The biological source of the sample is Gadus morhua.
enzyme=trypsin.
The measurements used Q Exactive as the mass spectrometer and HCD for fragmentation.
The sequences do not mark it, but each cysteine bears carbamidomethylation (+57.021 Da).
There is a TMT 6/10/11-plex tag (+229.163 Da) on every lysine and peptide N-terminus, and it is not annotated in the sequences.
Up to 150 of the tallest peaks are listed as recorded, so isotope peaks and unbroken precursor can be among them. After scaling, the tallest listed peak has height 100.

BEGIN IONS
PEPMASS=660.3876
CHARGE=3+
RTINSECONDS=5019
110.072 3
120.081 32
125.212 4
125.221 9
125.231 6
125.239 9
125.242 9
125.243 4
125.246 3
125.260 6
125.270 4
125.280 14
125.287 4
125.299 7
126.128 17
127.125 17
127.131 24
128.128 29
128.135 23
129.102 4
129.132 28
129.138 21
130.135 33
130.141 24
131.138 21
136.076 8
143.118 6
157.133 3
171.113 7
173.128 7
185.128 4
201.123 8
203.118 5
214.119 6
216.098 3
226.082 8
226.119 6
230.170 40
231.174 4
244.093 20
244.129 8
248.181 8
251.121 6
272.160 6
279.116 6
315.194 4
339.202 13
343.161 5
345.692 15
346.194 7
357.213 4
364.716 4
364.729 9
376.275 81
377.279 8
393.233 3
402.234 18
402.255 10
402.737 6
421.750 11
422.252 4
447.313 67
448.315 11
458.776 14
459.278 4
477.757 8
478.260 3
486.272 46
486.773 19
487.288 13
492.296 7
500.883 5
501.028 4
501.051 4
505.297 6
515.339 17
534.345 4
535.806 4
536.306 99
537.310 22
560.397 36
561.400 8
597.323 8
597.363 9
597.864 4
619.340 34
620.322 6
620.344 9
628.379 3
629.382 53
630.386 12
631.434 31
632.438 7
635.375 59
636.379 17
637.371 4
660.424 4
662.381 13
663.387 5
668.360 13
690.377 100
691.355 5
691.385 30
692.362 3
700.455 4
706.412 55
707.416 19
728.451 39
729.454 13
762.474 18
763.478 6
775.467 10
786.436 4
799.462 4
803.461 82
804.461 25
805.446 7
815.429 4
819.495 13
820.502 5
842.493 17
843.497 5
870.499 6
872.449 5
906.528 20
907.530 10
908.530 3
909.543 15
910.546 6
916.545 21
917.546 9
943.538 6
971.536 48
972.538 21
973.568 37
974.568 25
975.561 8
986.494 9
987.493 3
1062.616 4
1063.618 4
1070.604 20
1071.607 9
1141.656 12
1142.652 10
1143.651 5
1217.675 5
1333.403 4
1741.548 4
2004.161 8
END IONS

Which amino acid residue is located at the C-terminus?
Lysine [K].

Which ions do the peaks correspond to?
- 376.28: y1
- 447.31: y2
- 560.40: y3
- 631.43: y4
- 762.47: y5
- 909.54: y6
- 402.26: b2
- 515.34: b3
- 629.38: b4
- 728.45: b5
- 842.49: b6
- 971.54: b7
- 1070.60: b8
- 1217.68: b9
- 700.46: a5
- 943.54: a7
- 343.16: internal VNE
- 120.08: imm. F
- 230.17: cleaved tag
- 126.13: reporter
- 127.13: reporter
- 127.13: reporter
- 128.13: reporter
- 128.14: reporter
- 129.13: reporter
- 129.14: reporter
- 130.14: reporter
- 130.14: reporter
- 131.14: reporter
- 231.17: cleaved tag 13C
- 377.28: y1 13C
- 448.32: y2 13C
- 561.40: y3 13C
- 630.39: b4 13C
- 632.44: y4 13C
- 729.45: b5 13C
- 763.48: y5 13C
- 843.50: b6 13C
- 910.55: y6 13C
- 972.54: b7 13C
- 1071.61: b8 13C

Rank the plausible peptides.
TALNVNEVFMAIAK
ID confidence: high
Looks chimeric with: FGANAILGVSLAVCK, 3+, precursor 660.06. Ions: b3 505.30, y2 536.31, b4 619.34, y3 635.38, b5 690.38, y4 706.41, b6 803.46, y5 819.50, y6 906.53, b7 916.55, b8 973.57, y8 1062.62